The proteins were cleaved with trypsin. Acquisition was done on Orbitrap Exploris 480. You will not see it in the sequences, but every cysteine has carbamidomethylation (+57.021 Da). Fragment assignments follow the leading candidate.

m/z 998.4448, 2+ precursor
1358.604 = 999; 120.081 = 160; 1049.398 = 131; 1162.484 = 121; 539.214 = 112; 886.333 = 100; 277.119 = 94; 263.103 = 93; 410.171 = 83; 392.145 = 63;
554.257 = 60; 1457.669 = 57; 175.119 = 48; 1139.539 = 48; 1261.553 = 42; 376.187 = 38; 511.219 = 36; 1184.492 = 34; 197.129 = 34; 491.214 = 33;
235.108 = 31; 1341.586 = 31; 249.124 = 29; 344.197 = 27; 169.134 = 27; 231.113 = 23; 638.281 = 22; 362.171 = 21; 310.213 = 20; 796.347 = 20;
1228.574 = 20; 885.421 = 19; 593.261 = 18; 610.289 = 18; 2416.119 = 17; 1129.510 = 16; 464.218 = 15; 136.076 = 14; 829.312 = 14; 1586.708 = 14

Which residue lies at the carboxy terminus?
R (arginine).

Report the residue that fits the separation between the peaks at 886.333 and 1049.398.
Gap 163.065: tyrosine (Y), residue mass 163.063.

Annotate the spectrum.
y1 +R at 175.119; y4 +TYD at 554.257; y6 +CD at 829.312; y7 +G at 886.333; y8 +Y at 1049.398; y9 +L at 1162.484; y10 +V at 1261.553; y11 +P at 1358.604; y12 +V at 1457.669; y13 +E at 1586.708; b2 +FD at 263.103; b3 +F at 410.171; b4 +E at 539.214; b5 +V at 638.281; y11-NH3 at 1341.586; a2 at 235.108; a4 at 511.219; a5 at 610.289; internal-VP-CO at 169.134; internal-VP at 197.129; internal-FE-CO at 249.124; internal-FE at 277.119; internal-PVL at 310.213; internal-FEV at 376.187; internal-DFE at 392.145; internal-DFEV at 491.214; imm. F at 120.081; imm. Y at 136.076

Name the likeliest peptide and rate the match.
1. FDFEVPVLYGCDTYDR (0.99)

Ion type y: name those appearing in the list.
y1, y4, y6, y7, y8, y9, y10, y11, y12 and y13.